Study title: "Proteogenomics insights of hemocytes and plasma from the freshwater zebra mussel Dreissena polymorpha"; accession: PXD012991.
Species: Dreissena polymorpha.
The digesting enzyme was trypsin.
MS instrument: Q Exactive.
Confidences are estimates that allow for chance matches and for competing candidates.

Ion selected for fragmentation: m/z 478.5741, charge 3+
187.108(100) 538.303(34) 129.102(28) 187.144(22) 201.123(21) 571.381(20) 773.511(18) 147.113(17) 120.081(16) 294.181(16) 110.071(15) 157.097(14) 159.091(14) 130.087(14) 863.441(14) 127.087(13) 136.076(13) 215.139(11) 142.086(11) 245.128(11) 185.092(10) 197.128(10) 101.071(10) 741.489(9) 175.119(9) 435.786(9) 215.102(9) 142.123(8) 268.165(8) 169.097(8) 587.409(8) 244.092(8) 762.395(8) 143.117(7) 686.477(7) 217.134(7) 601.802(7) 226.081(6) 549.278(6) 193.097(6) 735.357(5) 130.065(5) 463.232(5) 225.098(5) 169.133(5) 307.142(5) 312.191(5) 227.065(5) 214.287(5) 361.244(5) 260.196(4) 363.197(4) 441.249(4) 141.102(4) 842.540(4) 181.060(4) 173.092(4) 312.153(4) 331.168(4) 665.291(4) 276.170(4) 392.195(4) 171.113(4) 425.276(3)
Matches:
1) DVQDITSHPFFK (prob. 99%)
Mods: none
Theoretical neutral mass: 1432.6987 Da
Bond coverage: 7 of 11
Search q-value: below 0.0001
Protein match: non-specific serine/threonine protein kinase (DPMN_097458, A0A9D4LBT6)
Neutral mass: 1432.700 Da
Peak annotations:
147.113  y(1)
294.181  y(2)
441.249  y(3)
538.303  y(4)
762.395  y(6)
863.441  y(7)
215.102  b(2)
129.102  y(1)-H2O
130.087  y(1)-NH3
276.170  y(2)-H2O
601.802  y(10)-NH3²⁺
187.108  a(2)
392.195  int. PFF
101.071  immonium Q
110.071  immonium H
120.081  immonium F